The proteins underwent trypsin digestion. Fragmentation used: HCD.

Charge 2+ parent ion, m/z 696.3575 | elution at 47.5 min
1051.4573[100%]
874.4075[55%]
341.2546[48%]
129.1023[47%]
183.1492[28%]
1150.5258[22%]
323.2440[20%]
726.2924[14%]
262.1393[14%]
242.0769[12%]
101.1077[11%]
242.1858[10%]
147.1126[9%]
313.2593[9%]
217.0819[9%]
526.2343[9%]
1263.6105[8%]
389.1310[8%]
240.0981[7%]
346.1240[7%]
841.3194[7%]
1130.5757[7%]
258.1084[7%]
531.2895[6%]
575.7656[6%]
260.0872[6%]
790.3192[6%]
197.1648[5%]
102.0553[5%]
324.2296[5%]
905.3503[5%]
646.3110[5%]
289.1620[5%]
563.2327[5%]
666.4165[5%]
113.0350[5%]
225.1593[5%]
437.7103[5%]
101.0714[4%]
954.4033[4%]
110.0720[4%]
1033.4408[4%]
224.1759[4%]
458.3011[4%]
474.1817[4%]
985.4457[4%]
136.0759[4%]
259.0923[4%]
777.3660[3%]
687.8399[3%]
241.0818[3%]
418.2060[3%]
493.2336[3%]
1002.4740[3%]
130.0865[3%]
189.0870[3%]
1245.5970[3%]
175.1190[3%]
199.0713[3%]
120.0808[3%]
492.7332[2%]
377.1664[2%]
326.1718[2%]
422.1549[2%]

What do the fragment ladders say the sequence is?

Neutral precursor mass: 1390.700 Da, from m/z 696.3575 at charge 2+.

y series, C-terminal end first, starting from the mass of water plus a proton (19.018):
y1 147.1126: +128.0948 = K
y2 262.1393: +115.0267 = D
y3 377.1664: +115.0271 = D
y ion 563.2327: +186.0663 = tentatively W, or A + D, or E + G, order unknown
y ion 726.2924: +163.0597 = Y
y ion 841.3194: +115.0270 = D
y ion 954.4033: +113.0839 = L/I
y ion 1051.4573: +97.0540 = P
y ion 1150.5258: +99.0685 = V
y ion 1263.6105: +113.0847 = L/I
Interval from the last y ion to the full peptide (MH+): 128.10 = K

Starting from a proton (1.007), the b series reads from the N-terminus:
b2 242.1858: +241.1785 = tentatively K + L/I, order unknown
b3 341.2546: +99.0688 = V
b ion 666.4165: +325.1619 = an unread stretch
b ion 1130.5757: +464.1592 = an unread stretch
b ion 1245.5970: +115.0213 = D
Subtract the last b ion from the whole peptide (MH+, less water): 128.10 = K

Result: KLVPLDY[186.0663]DDK, incomplete where a mass is shown. Read L as L or I.

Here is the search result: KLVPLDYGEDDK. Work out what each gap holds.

The gap of 186.0663 is GE, calculated 186.064.
The peptide's calculated mass is 1390.698 Da.

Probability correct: 0.99
Annotation: 147.1126 -> y1+; 262.1393 -> y2+; 377.1664 -> y3+; 563.2327 -> y5+; 726.2924 -> y6+; 841.3194 -> y7+; 954.4033 -> y8+; 1051.4573 -> y9+; 526.2343 -> y9++; 1150.5258 -> y10+; 575.7656 -> y10++; 1263.6105 -> y11+; 242.1858 -> b2+; 341.2546 -> b3+; 666.4165 -> b6+; 1130.5757 -> b10+; 1245.5970 -> b11+; 129.1023 -> y1-H2O+; 130.0865 -> y1-NH3+; 1033.4408 -> y9-H2O+; 224.1759 -> b2-H2O+; 225.1593 -> b2-NH3+; 323.2440 -> b3-H2O+; 324.2296 -> b3-NH3+; 101.1077 -> a1+; 313.2593 -> a3+; 687.8399 -> prec-NH3++; 326.1718 -> PLD internal; 102.0553 -> imm(E); 136.0759 -> imm(Y)